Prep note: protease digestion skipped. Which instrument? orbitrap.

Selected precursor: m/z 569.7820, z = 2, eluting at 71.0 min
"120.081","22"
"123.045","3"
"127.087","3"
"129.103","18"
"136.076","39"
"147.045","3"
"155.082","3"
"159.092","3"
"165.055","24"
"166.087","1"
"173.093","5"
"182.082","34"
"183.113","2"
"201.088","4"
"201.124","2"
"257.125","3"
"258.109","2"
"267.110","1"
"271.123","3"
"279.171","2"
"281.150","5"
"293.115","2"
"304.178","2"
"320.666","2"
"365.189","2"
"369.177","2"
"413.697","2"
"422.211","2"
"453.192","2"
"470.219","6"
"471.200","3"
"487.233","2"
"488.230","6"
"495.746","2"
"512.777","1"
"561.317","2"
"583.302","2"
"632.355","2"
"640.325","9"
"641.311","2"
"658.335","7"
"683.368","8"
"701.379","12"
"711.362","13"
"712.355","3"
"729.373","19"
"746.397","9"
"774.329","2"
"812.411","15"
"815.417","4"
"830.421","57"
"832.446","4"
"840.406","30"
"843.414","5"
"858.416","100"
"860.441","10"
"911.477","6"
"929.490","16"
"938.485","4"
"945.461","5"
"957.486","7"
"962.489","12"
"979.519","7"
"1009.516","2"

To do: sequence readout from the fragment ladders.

For the precursor at m/z 569.7820 in charge state 2+, the neutral mass is 1137.549 Da.

y ladder as read from the C-terminus, with water plus a proton (19.018) as the base:
y1 182.082: +163.064 = Y
y2 281.150: +99.068 = V
y(n) 938.485: +657.335 = a gap of unknown composition
y(n) 1009.516: +71.031 = A
From the last y ion to the intact peptide (MH+): 129.04 = E

Reading the b ions from the N-terminus, with a proton (1.007) as the start:
b2 201.088: +200.081 = possibly A + E, or C + P
b4 488.230: +287.142 = possibly M + R, or T + W
b6 658.335: +170.105 = possibly A + V, or G + L/I
b7 729.373: +71.038 = A
b8 858.416: +129.043 = E
b9 957.486: +99.070 = V
How far from the last b ion to MH+ minus water? 163.06 = Y

Putting the steps together: EA<gap 287.142><gap 170.105>AEVY. This is not a full sequence.

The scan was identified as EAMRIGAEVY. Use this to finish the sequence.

MR weighs 287.142, for the gap of 287.142.
IG weighs 170.106, for the gap of 170.105.
Total: 1137.549 Da calculated, 1137.549 Da from the precursor.

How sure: 0.99
Interpreted peaks: imm. Y = 136.08, a2 = 173.09, y1 = 182.08, b2 = 201.09, int(GAE) = 258.11, y2 = 281.15, b6-H2O^2+ = 320.67, b7^2+ = 365.19, b4-H2O = 470.22, b4-NH3 = 471.20, b4 = 488.23, b5-H2O = 583.30, b6-H2O = 640.33, b6-NH3 = 641.31, b6 = 658.34, a7 = 701.38, b7-H2O = 711.36, b7 = 729.37, a8 = 830.42, b8-H2O = 840.41, b8 = 858.42, a9 = 929.49, y8 = 938.49, b9 = 957.49, y9 = 1009.52